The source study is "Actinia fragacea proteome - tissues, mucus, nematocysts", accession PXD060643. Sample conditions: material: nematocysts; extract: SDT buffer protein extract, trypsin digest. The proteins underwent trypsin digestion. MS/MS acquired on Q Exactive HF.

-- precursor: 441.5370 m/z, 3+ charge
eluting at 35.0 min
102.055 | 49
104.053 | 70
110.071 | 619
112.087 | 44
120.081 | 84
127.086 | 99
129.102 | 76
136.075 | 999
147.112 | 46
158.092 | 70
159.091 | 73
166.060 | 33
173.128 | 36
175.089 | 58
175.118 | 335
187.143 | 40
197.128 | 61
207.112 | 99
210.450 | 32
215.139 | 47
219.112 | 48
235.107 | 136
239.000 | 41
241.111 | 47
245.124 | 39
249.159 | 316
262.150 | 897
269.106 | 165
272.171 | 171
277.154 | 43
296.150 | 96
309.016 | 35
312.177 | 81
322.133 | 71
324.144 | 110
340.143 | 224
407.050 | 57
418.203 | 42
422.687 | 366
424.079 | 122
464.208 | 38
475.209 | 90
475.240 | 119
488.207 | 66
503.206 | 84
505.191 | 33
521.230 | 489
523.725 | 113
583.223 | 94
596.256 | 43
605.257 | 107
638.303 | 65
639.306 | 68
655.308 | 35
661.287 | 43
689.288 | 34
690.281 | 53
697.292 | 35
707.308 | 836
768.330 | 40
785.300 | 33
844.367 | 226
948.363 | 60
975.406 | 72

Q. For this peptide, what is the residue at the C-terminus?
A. Arginine, written R.

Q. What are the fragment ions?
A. y1 at 175.12 | y2 at 262.15 | y4 at 464.21 | y5 at 521.23 | y6 at 707.31 | y7 at 844.37 | y7²⁺ at 422.69 | y8 at 975.41 | y8²⁺ at 488.21 | y9²⁺ at 523.73 | y10²⁺ at 605.26 | b2 at 277.15 | y1-NH3 at 158.09 | y2-NH3 at 245.12 | y6-NH3 at 690.28 | y10-H2O²⁺ at 596.26 | a2 at 249.16 | int. YA-CO at 207.11 | int. YA at 235.11 | int. MH-CO at 241.11 | int. MH at 269.11 | int. HW-CO at 296.15 | int. HW at 324.14 | int. AMH at 340.14 | int. YAMH at 503.21 | immonium M at 104.05 | immonium H at 110.07 | immonium R-NH3 at 112.09 | immonium Y at 136.08 | immonium W at 159.09

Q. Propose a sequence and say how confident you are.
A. IYAMHWGSDSR
Match confidence: 99%

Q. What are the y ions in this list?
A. y1, y2, y4, y5, y6, y7, y8, y9 and y10.